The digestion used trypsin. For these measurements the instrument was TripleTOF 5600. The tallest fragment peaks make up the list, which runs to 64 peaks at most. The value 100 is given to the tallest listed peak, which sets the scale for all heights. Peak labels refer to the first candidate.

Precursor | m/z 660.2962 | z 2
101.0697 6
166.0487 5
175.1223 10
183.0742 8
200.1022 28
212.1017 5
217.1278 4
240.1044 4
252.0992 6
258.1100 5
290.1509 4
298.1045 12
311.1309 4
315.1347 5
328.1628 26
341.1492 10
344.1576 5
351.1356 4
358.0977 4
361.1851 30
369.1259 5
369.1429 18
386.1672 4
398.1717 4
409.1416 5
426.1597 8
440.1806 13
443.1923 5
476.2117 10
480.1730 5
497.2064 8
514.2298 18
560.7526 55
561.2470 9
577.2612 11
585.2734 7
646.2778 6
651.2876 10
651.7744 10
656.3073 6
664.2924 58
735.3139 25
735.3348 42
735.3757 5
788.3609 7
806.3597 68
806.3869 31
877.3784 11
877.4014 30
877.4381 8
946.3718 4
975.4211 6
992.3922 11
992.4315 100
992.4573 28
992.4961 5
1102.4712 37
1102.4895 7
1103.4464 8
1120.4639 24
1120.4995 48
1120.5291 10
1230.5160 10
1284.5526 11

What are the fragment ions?
y(1) at 175.1223, y(2) at 290.1509, y(3) at 361.1851, y(4) at 476.2117, y(5) at 577.2612, y(6) at 664.2924, y(7) at 735.3348, y(8) at 806.3597, y(9) at 877.4014, y(10) at 992.4315, y(11) at 1120.4995, y(11)++ at 560.7526, b(2) at 200.1022, b(3) at 328.1628, b(4) at 443.1923, b(5) at 514.2298, b(6) at 585.2734, b(7) at 656.3073, y(3)-NH3 at 344.1576, y(6)-H2O at 646.2778, y(8)-H2O at 788.3609, y(10)-NH3 at 975.4211, y(11)-H2O at 1102.4712, y(11)-NH3 at 1103.4464, y(12)-H2O at 1230.5160, b(2)-NH3 at 183.0742, b(3)-NH3 at 311.1309, b(4)-NH3 at 426.1597, b(5)-NH3 at 497.2064, parent-H2O++ at 651.2876, parent-NH3++ at 651.7744, int. N[Deamidated]AA at 258.1100, int. QN[Deamidated]A at 315.1347, int. QN[Deamidated]AA at 386.1672

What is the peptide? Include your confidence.
AQQN[Deamidated]AAASTDADR, probability 0.99